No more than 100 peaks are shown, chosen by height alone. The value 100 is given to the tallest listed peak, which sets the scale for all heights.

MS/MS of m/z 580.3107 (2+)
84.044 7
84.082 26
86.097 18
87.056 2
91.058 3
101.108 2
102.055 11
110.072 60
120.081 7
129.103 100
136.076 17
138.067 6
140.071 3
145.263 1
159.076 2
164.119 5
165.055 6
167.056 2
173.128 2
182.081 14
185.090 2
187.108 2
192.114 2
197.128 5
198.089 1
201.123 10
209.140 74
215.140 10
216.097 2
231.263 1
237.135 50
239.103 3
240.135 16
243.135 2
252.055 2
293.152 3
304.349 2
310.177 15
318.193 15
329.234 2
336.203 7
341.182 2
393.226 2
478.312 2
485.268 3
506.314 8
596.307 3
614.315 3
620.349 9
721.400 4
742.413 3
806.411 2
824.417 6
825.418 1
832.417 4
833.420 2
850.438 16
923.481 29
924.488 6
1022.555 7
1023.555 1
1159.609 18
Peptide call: HVVGLNTEKY
Conf.: 99%
Modified residues: none
Precursor mass error: +3.0 ppm
Share of listed intensity explained: 67%
Bond coverage: 9 of 9
Protein's organism: Homo sapiens
Residues whose order the peaks leave open: none
Annotation: 84.044 E-H2O immonium | 84.082 K-NH3 immonium | 86.097 L/I immonium | 87.056 N immonium | 101.108 K immonium | 102.055 E immonium | 110.072 H immonium | 136.076 Y immonium | 182.081 y1 | 198.089 int(NT-H2O) | 209.140 a2 | 216.097 int(NT) | 237.135 b2 | 293.152 y2-NH3 | 310.177 y2 | 318.193 b3-H2O | 336.203 b3 | 393.226 b4 | 478.312 a5 | 506.314 b5 | 620.349 b6 | 721.400 b7 | 806.411 y7-H2O | 824.417 y7 | 825.418 y7 iso1 | 850.438 b8 | 923.481 y8 | 924.488 y8 iso1 | 1022.555 y9 | 1023.555 y9 iso1 | 1159.609 parent

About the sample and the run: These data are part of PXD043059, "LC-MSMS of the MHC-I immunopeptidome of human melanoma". The sample was taken from Homo sapiens. Sample conditions: extract: MHC class I immunoprecipitated peptides. No protease was added before measurement. Acquisition was done on orbitrap.